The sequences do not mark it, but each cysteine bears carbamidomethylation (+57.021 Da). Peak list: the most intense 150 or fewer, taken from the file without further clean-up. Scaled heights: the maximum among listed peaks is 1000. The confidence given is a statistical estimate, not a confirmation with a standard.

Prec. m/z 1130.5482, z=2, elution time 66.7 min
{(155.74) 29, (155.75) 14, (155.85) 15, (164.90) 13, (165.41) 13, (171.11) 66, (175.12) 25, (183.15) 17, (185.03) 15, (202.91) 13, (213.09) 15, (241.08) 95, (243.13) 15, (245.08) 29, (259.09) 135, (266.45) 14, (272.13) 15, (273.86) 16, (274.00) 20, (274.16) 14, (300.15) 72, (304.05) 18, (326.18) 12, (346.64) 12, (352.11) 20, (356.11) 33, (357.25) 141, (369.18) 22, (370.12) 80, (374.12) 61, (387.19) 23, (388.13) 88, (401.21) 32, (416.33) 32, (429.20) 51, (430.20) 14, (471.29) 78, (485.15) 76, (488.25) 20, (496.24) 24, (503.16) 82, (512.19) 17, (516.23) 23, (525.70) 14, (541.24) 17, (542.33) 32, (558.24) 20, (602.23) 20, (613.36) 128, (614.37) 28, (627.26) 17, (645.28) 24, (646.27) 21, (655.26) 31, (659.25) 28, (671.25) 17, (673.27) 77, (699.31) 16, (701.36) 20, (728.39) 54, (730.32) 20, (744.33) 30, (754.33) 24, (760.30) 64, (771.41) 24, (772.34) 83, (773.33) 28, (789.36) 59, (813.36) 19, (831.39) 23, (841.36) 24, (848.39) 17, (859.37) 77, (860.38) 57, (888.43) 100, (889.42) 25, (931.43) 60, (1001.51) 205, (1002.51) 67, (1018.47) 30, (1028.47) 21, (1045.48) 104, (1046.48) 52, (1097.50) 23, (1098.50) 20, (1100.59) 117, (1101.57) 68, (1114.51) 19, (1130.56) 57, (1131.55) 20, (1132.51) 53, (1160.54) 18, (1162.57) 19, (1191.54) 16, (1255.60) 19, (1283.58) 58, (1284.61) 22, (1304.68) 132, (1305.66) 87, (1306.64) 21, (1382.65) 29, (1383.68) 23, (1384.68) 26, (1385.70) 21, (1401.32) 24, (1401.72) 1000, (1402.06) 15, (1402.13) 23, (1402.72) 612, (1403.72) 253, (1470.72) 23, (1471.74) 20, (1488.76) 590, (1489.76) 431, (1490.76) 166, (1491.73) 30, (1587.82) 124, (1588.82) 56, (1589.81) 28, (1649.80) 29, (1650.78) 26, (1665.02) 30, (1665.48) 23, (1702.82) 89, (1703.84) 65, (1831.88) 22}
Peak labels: 357.25 [y3 +PIK]; 471.29 [y4 +N]; 542.33 [y5 +A]; 613.36 [y6 +A]; 728.39 [y7 +D]; 888.43 [y8 +C]; 1001.51 [y9 +L]; 1100.59 [y10 +V]; 1304.68 [y12 +GF]; 1401.72 [y13 +P]; 701.36 [y13(2+)]; 1488.76 [y14 +S]; 1587.82 [y15 +V]; 1702.82 [y16 +D]; 1831.88 [y17 +E]; 1045.48 [y19(2+) +EE]; 171.11 [b2 +GI]; 300.15 [b3 +E]; 429.20 [b4 +E]; 558.24 [b5 +E]; 673.27 [b6 +D]; 772.34 [b7 +V]; 859.37 [b8 +S]; 1384.68 [y13-NH3]; 1470.72 [y14-H2O]; 655.26 [b6-H2O]; 754.33 [b7-H2O]; 841.36 [b8-H2O]; 645.28 [a6]; 241.08 [internal EE-H2O]; 243.13 [internal IE]; 245.08 [internal ED]; 259.09 [internal EE]; 356.11 [internal EED-H2O]; 374.12 [internal EED]; 503.16 [internal EEED]; 614.37 [y6 isotope]; 860.38 [b8 isotope]; 1002.51 [y9 isotope]; 1402.72 [y13 isotope]; 1403.72 [y13 2nd isotope]; 1471.74 [y14-H2O isotope]; 1489.76 [y14 isotope]; 1490.76 [y14 2nd isotope]; 1588.82 [y15 isotope]; 1589.81 [y15 2nd isotope]
Peptide: GIEEEDVSPGFVLCDAANPIK, probability 0.99
Modifications: only the fixed ones | Theoretical neutral mass: 2259.0729 Da | Explained intensity: 72% | Taxon: Drosophila melanogaster | Residues whose order the peaks leave open: G1-I2, G10-F11, P19-K21

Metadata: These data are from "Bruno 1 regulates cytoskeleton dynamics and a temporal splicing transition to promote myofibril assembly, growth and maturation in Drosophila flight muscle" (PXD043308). The sample derives from Drosophila melanogaster. Sample details: material: flight muscle. Proteins were proteolysed with trypsin. Fragmentation by HCD; spectra measured on Q Exactive HF.